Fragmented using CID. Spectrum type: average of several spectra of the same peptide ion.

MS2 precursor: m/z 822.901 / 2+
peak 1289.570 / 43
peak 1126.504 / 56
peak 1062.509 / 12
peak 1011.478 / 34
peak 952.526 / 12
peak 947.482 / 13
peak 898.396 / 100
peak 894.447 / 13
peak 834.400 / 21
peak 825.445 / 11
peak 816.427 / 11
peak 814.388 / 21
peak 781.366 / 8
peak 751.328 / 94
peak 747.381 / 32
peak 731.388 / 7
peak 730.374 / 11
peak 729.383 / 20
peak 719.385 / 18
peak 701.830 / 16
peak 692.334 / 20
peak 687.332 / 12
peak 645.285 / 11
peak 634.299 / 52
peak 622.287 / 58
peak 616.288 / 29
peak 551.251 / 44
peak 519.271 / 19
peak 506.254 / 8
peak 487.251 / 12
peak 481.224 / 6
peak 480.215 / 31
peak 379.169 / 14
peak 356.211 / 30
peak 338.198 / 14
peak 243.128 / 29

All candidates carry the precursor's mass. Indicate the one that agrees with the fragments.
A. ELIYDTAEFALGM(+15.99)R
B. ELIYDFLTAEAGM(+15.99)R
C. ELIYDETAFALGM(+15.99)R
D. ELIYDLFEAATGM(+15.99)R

Chosen: D (ELIYDLFEAATGM(+15.99)R). Count the b and y ions that match: 11 for A, 14 for B, 11 for C and 17 for D.

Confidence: very strong
Peak annotations: 243.128 b2, 338.198 b3-H2O, 356.211 b3, 379.169 y3, 480.215 y4, 481.224 y4 isotope, 487.251 y5-CH4SO, 519.271 b4, 551.251 y5, 616.288 b5-H2O, 622.287 y6, 634.299 b5, 645.285 y11++, 687.332 y7-CH4SO, 701.830 y12++, 719.385 a6, 747.381 b6, 751.328 y7, 834.400 y8-CH4SO, 894.447 b7, 898.396 y8, 947.482 y9-CH4SO, 1011.478 y9, 1062.509 y10-CH4SO, 1126.504 y10, 1289.570 y11